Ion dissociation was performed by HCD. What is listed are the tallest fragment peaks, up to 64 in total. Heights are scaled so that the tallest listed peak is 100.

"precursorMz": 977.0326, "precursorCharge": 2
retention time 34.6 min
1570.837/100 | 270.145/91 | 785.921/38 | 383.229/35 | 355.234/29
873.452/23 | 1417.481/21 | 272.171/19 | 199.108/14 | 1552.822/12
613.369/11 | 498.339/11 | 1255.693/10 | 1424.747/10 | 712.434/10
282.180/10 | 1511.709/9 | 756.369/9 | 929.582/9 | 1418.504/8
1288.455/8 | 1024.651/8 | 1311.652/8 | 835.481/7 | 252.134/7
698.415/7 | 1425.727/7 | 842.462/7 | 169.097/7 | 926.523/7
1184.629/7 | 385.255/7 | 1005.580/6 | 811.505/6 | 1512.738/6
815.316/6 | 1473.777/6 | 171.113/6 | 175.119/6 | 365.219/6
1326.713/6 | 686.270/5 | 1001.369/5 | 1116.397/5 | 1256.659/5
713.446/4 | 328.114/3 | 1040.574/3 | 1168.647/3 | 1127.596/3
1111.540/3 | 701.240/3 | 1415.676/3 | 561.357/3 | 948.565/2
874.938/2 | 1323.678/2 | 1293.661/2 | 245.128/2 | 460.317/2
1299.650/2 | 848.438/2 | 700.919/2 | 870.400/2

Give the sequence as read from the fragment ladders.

A precursor at m/z 977.0326 with charge 2+ means a neutral mass of 1952.051 Da.

y ladder (C-terminus first), start = water + proton (19.018):
y(n) 460.317: +441.299 = a gap that this step does not resolve
y(n) 561.357: +101.040 = T
y(n) 698.415: +137.058 = H
y(n) 835.481: +137.066 = H
y(n) 948.565: +113.084 = L/I
y(n) 1005.580: +57.015 = G
y(n) 1168.647: +163.067 = Y
y(n) 1255.693: +87.046 = S
y(n) 1326.713: +71.020 = A
y(n) 1473.777: +147.064 = F
y(n) 1570.837: +97.060 = P
Taking the last y ion from MH+ leaves 382.22 = a gap that this step does not resolve

b fragments, read from the N-terminus, starting with one proton (1.007):
b2 199.108: +198.101 = possibly P + T (order not shown)
b3 270.145: +71.037 = A
b4 383.229: +113.084 = L/I

Reading, N- to C-terminus: (198.101 Da)ALPFASYGLHHT(441.299 Da) (unresolved stretches are given as masses). L is written for L/I.

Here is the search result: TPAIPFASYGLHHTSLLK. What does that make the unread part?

The gap of 198.101 is TP, calculated 198.100.
The gap of 441.299 is SLLK, calculated 441.295.
Peptide mass: 1952.052 Da (calculated).

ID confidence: secure, 99%
Identified fragments: 460.317 y4 | 561.357 y5 +T | 698.415 y6 +H | 835.481 y7 +H | 948.565 y8 +L | 1005.580 y9 +G | 1168.647 y10 +Y | 1255.693 y11 +S | 1326.713 y12 +A | 1473.777 y13 +F | 1570.837 y14 +P | 785.921 y14²⁺ | 842.462 y15²⁺ +I | 926.523 y17²⁺ +PA | 199.108 b2 +TP | 270.145 b3 +A | 383.229 b4 +I | 1552.822 y14-H2O | 252.134 b3-H2O | 365.219 b4-H2O | 171.113 a2 | 355.234 a4 | 169.097 int PA | 245.128 int PF | 282.180 int PAI
Looks chimeric with: HSTSGTDEGEDGDEPDDGSNDVVDLLPR [z=3] - 175.119 y1 | 272.171 y2 | 385.255 y3 | 498.339 y4 | 613.369 y5 | 686.270 b7 | 712.434 y6 | 811.505 y7 | 815.316 b8 | 1040.574 y9 | 1184.629 y11 | 1288.455 b13 | 1299.650 y12